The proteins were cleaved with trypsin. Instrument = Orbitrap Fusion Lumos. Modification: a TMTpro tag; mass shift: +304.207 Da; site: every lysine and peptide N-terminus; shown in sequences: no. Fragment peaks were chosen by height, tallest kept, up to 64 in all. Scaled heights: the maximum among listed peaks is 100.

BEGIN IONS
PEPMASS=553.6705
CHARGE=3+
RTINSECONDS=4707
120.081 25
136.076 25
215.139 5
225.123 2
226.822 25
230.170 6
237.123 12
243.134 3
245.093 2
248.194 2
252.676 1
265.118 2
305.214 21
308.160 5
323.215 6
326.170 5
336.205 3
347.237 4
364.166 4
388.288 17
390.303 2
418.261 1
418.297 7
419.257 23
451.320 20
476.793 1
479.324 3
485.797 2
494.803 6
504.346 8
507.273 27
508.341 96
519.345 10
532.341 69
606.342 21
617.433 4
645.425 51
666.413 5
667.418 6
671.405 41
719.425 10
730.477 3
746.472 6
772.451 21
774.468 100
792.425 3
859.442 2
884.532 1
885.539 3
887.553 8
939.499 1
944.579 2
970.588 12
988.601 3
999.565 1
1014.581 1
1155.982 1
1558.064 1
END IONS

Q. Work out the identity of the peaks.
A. y1 451.320, y2 508.341, y3 671.405, y3++ 336.205, y4 772.451, y5 885.539, y6 1014.581, b1 419.257, b2 532.341, b3 645.425, b4 774.468, b5 887.553, b6 988.601, b6-H2O 970.588, a2 504.346, a3 617.433, a4 746.472, internal IT 215.139, internal LE-H2O 225.123, internal TY-CO 237.123, internal LE 243.134, internal TY 265.118, imm(Y) 136.076, tag ion 305.214

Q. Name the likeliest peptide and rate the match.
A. NLLEITYGK
Reliability: very high
Runners-up: n/a